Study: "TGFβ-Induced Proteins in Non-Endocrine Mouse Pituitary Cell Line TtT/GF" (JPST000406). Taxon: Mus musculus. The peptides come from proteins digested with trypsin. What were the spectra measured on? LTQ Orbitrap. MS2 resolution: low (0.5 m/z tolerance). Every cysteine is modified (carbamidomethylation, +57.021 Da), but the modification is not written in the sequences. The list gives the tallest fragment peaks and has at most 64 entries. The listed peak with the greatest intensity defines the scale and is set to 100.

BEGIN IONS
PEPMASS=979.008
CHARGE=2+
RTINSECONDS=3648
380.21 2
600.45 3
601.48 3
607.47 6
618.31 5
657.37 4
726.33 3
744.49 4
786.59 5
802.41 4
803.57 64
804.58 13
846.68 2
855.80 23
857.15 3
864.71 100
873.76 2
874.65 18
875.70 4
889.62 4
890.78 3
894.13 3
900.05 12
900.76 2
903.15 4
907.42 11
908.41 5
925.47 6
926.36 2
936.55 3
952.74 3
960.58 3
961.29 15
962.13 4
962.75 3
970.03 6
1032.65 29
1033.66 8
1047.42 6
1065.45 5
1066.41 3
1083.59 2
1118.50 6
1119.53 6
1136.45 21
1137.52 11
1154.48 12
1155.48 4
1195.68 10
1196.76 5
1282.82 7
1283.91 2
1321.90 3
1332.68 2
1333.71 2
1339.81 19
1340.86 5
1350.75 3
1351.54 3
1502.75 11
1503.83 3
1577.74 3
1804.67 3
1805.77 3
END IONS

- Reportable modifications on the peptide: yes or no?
  Yes, a heavy SILAC label on K19.

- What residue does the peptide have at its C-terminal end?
  K, that is, lysine.

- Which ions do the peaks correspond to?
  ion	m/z
y3 +NIK[Label:13C(6)]	380.21
y5 +NL	607.47
y7 +PV	803.57
y8 +A	874.65
y10 +GT	1032.65
y11 +Y	1195.68
y12 +S	1282.82
y13 +G	1339.81
y14 +Y	1502.75
y16++ +PQ	864.71
y17++ +A	900.05
b6	618.31
b9 +GSY	925.47
b11 +GT	1083.59
b12 +A	1154.48
b14 +PV	1350.75
b16 +NL	1577.74
y7-NH3	786.59
y13-H2O	1321.90
y16-H2O++	855.80
b6-H2O	600.45
b7-H2O	657.37
b8-H2O	744.49
b9-H2O	907.42
b11-H2O	1065.45
b12-H2O	1136.45
b14-H2O	1332.68
p-H2O++	970.03
y7 isotope	804.58
y8 isotope	875.70
b9 isotope	926.36
y10 isotope	1033.66
b12 isotope	1155.48
y11 isotope	1196.76
y12 isotope	1283.91
y13 isotope	1340.86
y14 isotope	1503.83

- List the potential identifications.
  TGAPQYGSYGTAPVNLNIK[Label:13C(6)] - confident, 99%

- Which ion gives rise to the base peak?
  That peak, m/z 864.71, is y16++: the last 16 residues (PQYGSYGTAPVNLNIK), charge 2+.

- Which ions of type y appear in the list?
  y3, y5, y7, y8, y10, y11, y12, y13, y14, y16 and y17.

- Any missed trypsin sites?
  None.

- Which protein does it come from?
  Pre-mRNA 3'-end-processing factor FIP1 (Fip1l1, Q9D824), residues 104 to 122.